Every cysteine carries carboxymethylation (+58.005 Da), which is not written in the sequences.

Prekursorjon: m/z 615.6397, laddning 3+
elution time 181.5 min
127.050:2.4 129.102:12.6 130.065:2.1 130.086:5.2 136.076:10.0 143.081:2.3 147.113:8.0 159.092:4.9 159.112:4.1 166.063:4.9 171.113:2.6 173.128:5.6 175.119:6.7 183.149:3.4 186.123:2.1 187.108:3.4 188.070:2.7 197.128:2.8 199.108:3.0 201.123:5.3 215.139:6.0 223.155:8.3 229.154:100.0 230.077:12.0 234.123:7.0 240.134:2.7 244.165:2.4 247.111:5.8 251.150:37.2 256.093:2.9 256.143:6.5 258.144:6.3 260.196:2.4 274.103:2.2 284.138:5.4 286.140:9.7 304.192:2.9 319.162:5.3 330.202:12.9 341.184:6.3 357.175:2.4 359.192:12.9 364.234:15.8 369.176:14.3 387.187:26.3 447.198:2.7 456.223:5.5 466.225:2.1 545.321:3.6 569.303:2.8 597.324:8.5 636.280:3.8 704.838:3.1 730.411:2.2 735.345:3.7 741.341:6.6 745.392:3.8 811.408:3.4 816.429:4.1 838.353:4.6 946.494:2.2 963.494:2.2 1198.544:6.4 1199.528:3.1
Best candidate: LHIPWGDNTNQLHGDK
Match probability: 0.99
PTMs: none
Elemental formula: C81H121N25O25
Error: +0.4 ppm
Matched intensity: 25%
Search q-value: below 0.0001
Protein: G protein subunit alpha 13 (GNA13, U3EV79)
Protein positions: 106-121
Taxon: Callithrix jacchus
Measured neutral mass: 1843.897 Da
Fragment assignments: y1 147.11 | y3 319.16 | y4 456.22 | y5 569.30 | y7 811.41 | y11 1198.54 | y13²⁺ 741.34 | b2 251.15 | b3 364.23 | y1-H2O 129.10 | y1-NH3 130.09 | a2 223.16 | W immonium 159.09

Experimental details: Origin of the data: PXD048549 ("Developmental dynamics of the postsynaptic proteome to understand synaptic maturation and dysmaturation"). The study's record names Callithrix jacchus and Mus musculus. The sample: health: normal; time: adult; extract: postsynaptic density fraction. enzyme=trypsin. Recorded with HCD fragmentation (instrument: Q Exactive HF-X).